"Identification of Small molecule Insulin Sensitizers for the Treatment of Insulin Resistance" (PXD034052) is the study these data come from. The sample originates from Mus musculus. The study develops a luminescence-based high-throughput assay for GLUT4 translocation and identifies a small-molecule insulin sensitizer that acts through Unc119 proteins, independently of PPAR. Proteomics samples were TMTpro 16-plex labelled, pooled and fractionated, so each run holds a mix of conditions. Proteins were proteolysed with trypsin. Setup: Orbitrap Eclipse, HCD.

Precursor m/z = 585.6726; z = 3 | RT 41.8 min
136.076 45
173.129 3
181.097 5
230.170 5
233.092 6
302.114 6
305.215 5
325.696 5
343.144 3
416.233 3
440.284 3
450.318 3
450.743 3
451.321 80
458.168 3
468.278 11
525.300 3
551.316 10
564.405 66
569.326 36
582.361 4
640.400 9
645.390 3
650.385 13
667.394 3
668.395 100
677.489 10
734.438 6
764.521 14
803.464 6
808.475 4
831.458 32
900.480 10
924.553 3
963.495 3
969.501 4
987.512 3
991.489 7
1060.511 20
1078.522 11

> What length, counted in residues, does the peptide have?
The peptide is 9 residues long.

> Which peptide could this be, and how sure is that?
  [TMTpro]-YTVYC[Carbamidomethyl]SLIK[TMTpro] (99%)

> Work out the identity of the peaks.
668.395 is b3, 451.321 is y1, 564.405 is y2, 136.076 is immonium Y, 569.326 is b2, 831.458 is b4, 1060.511 is b6-H2O, 764.521 is y4, 650.385 is b3-H2O, 468.278 is b1, 1078.522 is b6, 551.316 is b2-H2O, 677.489 is y3, 640.400 is a3, 991.489 is b5, 803.464 is a4, 305.215 is whole tag, 924.553 is y5, 963.495 is a5, 440.284 is a1

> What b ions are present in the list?
b1, b2, b3, b4, b5 and b6.

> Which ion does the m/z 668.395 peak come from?
The ion b3 accounts for m/z 668.395: the first 3 residues (YTV), charge 1+.

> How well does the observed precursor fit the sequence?
The computed m/z is 585.6717; the error is therefore +1.5 ppm.